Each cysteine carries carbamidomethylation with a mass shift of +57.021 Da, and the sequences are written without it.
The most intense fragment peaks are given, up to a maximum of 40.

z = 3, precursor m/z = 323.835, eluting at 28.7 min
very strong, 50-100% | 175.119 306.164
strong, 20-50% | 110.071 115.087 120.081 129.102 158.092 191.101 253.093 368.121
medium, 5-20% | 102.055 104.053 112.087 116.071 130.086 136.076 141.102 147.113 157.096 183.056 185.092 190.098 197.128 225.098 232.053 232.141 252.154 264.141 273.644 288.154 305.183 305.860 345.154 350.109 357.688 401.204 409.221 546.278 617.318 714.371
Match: APSPAHSFR (secure, 99%)
Mods: none | Molecular formula: C43H64N14O12 | Bond coverage: 6 of 8 | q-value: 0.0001 | Protein match: BOS complex subunit NCLN (A0A8R1WPS8) | Organism: Bombyx mori | Precursor neutral mass: 968.483 Da | Residues whose order the peaks leave open: A1-P2, S7-F8
Explained peaks: 110.071: imm(H) | 112.087: imm(R-NH3) | 120.081: imm(F) | 141.102: a2 | 158.092: y1-NH3 | 175.119: y1 | 273.644: y4²⁺ | 357.688: y6²⁺ | 401.204: y7²⁺ | 409.221: y3 | 546.278: y4 | 617.318: y5 | 714.371: y6

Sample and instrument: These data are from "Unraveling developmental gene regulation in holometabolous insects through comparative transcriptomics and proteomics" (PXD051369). The origin of the sample is Bombyx mori. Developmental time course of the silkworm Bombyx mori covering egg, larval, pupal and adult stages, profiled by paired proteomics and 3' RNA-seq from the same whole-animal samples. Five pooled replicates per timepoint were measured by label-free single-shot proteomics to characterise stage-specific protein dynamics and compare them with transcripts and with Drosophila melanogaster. Conditions of this sample: material: whole animal; time: egg, freshly laid (white); stage: egg. The proteins were cleaved with trypsin. Fragmentation was carried out by HCD, with Orbitrap Exploris 480 as the instrument.